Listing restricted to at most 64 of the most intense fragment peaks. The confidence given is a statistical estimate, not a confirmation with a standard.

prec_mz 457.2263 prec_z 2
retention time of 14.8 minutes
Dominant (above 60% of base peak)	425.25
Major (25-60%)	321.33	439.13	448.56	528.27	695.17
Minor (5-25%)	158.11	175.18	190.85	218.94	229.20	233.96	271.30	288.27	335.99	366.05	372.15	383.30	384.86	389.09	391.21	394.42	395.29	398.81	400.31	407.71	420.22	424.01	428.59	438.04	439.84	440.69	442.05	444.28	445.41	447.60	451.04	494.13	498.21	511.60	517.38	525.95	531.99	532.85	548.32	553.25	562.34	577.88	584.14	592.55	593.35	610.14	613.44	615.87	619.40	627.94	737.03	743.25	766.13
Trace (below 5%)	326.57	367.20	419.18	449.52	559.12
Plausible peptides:
1) M[+15.9949]AFQVSSK - 0.99
Modifications: oxidation on M1
Calculated monoisotopic mass: 912.4375 Da
Error: +0.6 ppm
Explained intensity: 24%
Bond coverage: 5 of 7
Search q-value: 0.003
Order not shown by the fragments: M1-A2, S7-K8
Assigned peaks: [(233.96, "y2 +SK"), (321.33, "y3 +S"), (420.22, "y4 +V"), (548.32, "y5 +Q"), (695.17, "y6 +F"), (218.94, "b2 +M[+15.9949]A"), (366.05, "b3 +F"), (494.13, "b4 +Q"), (448.56, "precursor-H2O 2+"), (367.20, "b3 M+1")]

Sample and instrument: Proteins were cut into peptides with trypsin. Instrument used: LTQ Orbitrap. Fragmentation used: CID. Fragment masses are of low resolution, good to about 0.5 m/z.